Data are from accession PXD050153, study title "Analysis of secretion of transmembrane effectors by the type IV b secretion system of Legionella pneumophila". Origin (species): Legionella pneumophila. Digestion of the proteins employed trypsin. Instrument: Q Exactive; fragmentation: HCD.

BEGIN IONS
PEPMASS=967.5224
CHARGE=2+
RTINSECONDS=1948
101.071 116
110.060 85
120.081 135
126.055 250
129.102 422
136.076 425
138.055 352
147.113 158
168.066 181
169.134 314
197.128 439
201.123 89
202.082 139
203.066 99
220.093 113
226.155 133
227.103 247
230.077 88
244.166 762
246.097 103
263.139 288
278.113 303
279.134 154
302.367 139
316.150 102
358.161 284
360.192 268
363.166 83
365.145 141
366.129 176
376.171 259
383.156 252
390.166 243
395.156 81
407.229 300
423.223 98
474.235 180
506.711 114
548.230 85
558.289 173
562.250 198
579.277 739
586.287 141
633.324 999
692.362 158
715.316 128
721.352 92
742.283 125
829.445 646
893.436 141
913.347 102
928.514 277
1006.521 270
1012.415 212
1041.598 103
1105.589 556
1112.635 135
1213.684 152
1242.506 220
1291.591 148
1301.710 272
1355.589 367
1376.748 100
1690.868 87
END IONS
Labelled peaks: 147.113 y1 +K, 244.166 y2 +P, 407.229 y3 +Y, 633.324 y5 +PE, 829.445 y7 +PV, 928.514 y8 +V, 1041.598 y9 +I, 1112.635 y10 +A, 1213.684 y11 +T, 1376.748 y12 +Y, 558.289 b5, 721.352 b6 +Y, 893.436 b8 +TA, 1006.521 b9 +I, 1105.589 b10 +V, 1301.710 b12 +PV, 1690.868 b15 +PEY, 129.102 y1-H2O, 226.155 y2-H2O, 390.166 internal PEY, 423.223 internal PVPE, 586.287 internal PVPEY, 136.076 immonium Y
Candidates, best first:
- KLSNDYTAIVPVPEYPK, 99%
Modified residues: none
Calculated mass: 1933.0197 Da
Backbone bonds with an ion: 10 of 16
Neutral mass: 1933.030 Da
Specificity: one end was not made by the enzyme